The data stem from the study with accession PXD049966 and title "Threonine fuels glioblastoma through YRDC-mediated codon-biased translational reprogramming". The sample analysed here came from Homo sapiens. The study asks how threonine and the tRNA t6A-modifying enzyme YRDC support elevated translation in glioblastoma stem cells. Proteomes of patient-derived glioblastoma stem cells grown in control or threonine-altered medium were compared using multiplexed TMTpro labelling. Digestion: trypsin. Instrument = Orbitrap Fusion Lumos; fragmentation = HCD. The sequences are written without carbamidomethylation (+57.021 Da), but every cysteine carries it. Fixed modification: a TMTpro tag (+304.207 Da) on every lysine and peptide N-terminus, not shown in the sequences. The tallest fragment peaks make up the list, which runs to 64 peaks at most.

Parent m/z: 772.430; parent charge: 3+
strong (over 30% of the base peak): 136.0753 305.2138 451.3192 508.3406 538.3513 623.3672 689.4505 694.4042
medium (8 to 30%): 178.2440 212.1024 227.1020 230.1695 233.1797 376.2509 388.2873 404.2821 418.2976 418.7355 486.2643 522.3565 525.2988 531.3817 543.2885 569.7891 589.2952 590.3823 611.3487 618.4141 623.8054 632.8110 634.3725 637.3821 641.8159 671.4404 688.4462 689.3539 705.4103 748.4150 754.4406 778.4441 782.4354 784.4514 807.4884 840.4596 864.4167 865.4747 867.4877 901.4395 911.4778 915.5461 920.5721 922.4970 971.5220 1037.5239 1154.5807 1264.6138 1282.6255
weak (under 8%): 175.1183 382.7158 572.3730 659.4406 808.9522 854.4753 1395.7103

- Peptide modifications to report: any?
  No, none.

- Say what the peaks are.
  451.32 [y1 +K], 508.34 [y2 +G], 623.37 [y3 +D], 694.40 [y4 +A], 807.49 [y5 +L], 920.57 [y6 +I], 418.30 [b1 +L], 531.38 [b2 +I], 618.41 [b3 +S], 778.44 [b4 +C], 865.47 [b5 +S], 922.50 [b6 +G], 1037.52 [b7 +D], 1282.63 [b10 +TGS], 1395.71 [b11 +L], 1264.61 [b10-H2O], 305.21 [intact tag]

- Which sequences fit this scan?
  LISCSGDTGSLILADGK
Estimated confidence: 99%
Also possible: none found

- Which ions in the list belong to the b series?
  b1, b2, b3, b4, b5, b6, b7, b10 and b11.